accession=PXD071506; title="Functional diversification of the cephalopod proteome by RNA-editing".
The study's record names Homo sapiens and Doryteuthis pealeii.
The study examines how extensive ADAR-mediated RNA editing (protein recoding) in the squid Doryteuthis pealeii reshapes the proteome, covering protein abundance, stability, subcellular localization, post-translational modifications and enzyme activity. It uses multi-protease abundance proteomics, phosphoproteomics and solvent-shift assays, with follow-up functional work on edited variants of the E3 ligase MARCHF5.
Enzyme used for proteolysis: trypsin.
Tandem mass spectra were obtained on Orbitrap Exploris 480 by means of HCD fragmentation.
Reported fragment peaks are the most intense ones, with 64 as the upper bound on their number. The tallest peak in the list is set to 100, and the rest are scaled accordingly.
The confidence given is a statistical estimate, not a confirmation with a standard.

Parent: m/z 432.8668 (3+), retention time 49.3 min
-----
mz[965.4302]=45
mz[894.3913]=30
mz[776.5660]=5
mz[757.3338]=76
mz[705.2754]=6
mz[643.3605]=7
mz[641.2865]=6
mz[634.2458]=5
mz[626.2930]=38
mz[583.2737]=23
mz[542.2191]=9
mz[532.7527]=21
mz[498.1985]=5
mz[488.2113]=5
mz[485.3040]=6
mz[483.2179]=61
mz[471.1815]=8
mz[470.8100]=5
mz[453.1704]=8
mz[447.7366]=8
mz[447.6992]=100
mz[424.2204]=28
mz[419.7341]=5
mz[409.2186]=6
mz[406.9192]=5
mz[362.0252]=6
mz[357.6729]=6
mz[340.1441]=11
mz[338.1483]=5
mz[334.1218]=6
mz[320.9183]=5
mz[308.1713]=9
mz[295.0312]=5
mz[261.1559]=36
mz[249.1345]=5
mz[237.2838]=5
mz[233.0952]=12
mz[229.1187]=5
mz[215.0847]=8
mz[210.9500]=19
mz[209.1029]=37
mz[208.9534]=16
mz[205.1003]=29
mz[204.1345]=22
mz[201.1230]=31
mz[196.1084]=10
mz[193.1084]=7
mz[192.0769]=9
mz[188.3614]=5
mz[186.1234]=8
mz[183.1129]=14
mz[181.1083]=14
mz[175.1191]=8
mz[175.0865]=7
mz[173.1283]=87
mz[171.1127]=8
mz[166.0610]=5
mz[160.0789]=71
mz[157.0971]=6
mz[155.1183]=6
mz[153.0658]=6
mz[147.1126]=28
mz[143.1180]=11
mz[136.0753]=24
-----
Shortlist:
* MTVAHMW(ox)YGGK [90%]
* MTVAHM(ox)WYGGK [10%]
The doubt is over which residue is modified.
Mods: oxidation on W7; Formula: C58H85N15O15S2; Share of listed intensity explained: 75%; Protein: Sodium/potassium-transporting ATPase subunit alpha (A4LAB2); Order taken from the database: none
Fragment assignments (first sequence): 147.1126 is y1; 204.1345 is y2; 261.1559 is y3; 424.2204 is y4; 626.2930 is y5; 757.3338 is y6; 894.3913 is y7; 447.6992 is y7²⁺; 965.4302 is y8; 483.2179 is y8²⁺; 532.7527 is y9²⁺; 583.2737 is y10²⁺; 233.0952 is b2; 186.1234 is y2-H2O; 215.0847 is b2-H2O; 205.1003 is a2; 143.1180 is VA-CO internal; 171.1127 is VA internal; 173.1283 is TV-CO internal; 181.1083 is AH-CO internal; 183.1129 is TV-H2O internal; 201.1230 is TV internal; 209.1029 is AH internal; 308.1713 is VAH internal; 334.1218 is MW(ox) internal; 340.1441 is AHM internal; 409.2186 is TVAH internal; 471.1815 is HMW(ox) internal; 542.2191 is AHMW(ox) internal; 634.2458 is HMW(ox)Y internal; 136.0753 is imm Y